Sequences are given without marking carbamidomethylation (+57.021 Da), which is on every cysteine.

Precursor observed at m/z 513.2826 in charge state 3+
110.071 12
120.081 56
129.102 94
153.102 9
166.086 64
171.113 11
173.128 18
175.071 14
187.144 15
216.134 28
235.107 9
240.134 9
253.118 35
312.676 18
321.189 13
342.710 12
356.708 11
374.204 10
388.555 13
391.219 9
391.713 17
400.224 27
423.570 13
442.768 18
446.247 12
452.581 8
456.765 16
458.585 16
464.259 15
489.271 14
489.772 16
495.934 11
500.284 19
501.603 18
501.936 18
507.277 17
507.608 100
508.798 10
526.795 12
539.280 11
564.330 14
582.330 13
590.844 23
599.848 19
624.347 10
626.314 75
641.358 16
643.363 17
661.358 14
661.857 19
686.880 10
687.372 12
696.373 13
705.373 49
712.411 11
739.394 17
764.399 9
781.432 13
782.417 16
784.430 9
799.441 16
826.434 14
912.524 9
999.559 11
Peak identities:
166.086,y1
253.118,y2
539.280,y5
626.314,y6
739.394,y7
826.434,y8
705.373,y13^2
321.189,b5^2
712.411,b6
356.708,b6^2
799.441,b7
400.224,b7^2
912.524,b8
456.765,b8^2
999.559,b9
500.284,b9^2
564.330,b10^2
599.848,b11^2
643.363,b12^2
686.880,b13^2
235.107,y2-H2O
696.373,y13-H2O^2
240.134,b2-NH3
120.081,b2-H2O^2
624.347,b5-NH3
312.676,b5-NH3^2
781.432,b7-H2O
782.417,b7-NH3
391.219,b7-H2O^2
391.713,b7-NH3^2
590.844,b11-H2O^2
507.277,prec-H2O^3
507.608,prec-NH3^3
175.071,internal SS
216.134,internal SK
374.204,internal SKAS
Suggested sequence: KQRVEASISKASSF
Chance of being right: 99%
Runners-up: none
PTMs: none | Chemical formula: C66H112N20O22 | Calculated mass: 1536.8260 Da | Error: -0.0 ppm | Bonds covered: 10 of 13 | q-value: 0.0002 | Protein's organism: Homo sapiens | Order taken from the database: Q2-E5

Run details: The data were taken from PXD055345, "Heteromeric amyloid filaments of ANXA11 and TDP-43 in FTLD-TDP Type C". Species: Homo sapiens. Cleaved with chymotrypsin. Instrument and fragmentation method: Q Exactive Plus, HCD.